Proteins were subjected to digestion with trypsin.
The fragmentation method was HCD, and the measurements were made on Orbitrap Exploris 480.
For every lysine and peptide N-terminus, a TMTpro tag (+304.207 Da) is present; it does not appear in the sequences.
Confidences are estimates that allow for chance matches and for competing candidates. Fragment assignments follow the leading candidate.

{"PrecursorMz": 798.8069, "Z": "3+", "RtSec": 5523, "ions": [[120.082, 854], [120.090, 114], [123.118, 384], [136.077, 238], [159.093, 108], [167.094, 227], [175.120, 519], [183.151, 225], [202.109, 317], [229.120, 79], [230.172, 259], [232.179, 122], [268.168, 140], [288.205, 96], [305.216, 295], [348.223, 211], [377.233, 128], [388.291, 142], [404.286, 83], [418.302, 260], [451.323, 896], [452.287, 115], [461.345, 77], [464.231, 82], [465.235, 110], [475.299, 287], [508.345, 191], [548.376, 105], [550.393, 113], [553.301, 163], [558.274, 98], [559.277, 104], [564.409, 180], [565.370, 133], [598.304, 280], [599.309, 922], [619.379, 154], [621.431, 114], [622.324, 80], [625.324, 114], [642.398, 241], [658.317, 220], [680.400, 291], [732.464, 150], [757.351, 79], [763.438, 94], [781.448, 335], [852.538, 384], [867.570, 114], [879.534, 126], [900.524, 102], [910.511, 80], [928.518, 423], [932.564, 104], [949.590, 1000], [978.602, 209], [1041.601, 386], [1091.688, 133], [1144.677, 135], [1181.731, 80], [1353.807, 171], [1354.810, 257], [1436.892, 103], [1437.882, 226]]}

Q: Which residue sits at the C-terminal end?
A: It is arginine (R).

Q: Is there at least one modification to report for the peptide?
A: No, none.

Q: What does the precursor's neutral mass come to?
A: 2393.399 Da, the result of (m/z minus 1.00728) times 3.

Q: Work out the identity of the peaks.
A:
949.590	y(9)
120.082	Imm-F
175.120	y(1)
928.518	b(5)
1041.601	b(6)
852.538	y(8)
781.448	b(4)
305.216	tag ion
680.400	b(3)
475.299	y(9)^2
1354.810	y(13) M+1
642.398	y(6)
1353.807	y(13)
268.168	int PLG
565.370	b(2)
452.287	b(1)
932.564	y(9)-NH3
900.524	a(5)
288.205	y(2)
763.438	b(4)-H2O
910.511	b(5)-H2O

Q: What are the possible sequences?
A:
  FLDTFLPLGHPPLPGSLLR | 0.99

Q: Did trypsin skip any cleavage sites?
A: No site was missed.